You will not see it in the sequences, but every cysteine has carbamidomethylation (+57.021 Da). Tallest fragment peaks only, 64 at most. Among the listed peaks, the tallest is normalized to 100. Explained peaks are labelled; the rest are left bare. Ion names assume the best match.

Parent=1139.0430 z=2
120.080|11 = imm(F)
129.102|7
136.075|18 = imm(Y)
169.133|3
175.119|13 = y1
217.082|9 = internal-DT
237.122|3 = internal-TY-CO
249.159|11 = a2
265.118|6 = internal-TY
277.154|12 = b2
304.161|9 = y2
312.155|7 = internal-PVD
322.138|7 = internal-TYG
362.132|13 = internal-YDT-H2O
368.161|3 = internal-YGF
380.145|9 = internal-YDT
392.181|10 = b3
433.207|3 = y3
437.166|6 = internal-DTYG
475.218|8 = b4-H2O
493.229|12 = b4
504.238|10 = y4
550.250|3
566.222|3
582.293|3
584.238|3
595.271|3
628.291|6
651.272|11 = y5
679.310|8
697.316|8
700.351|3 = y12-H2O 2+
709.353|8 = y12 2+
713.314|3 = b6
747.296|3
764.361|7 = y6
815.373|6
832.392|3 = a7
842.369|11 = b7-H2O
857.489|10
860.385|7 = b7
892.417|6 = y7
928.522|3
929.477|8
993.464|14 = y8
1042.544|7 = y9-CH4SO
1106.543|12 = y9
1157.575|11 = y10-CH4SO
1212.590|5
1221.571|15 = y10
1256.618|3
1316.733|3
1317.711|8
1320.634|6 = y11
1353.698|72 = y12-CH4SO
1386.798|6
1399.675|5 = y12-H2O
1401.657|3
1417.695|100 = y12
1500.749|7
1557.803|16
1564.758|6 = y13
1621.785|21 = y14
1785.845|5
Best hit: LYDTYGFPVDLTQLM[Oxidation]AEER, probability 0.99
Modifications: oxidation on M15
Formula: C102H153N23O34S
Precursor error: +1.9 ppm
Intensity explained: 79%
Bonds covered: 17 of 18
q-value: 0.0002
Protein match: Alanine--tRNA ligase (Aars, A0A2B4S5N4)
Precursor neutral mass: 2276.071 Da
Order not shown by the fragments: L1-Y2

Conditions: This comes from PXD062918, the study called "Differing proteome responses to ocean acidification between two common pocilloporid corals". The analysed material came from Stylophora pistillata. The sample: material: whole body tissue; treatment: seawater pCO2 ~940 ppm; time: 62 days; medium: seawater at 28 C; method: Q Exactive HF, label-free. Cleavage enzyme: trypsin. Peptides were fragmented with HCD.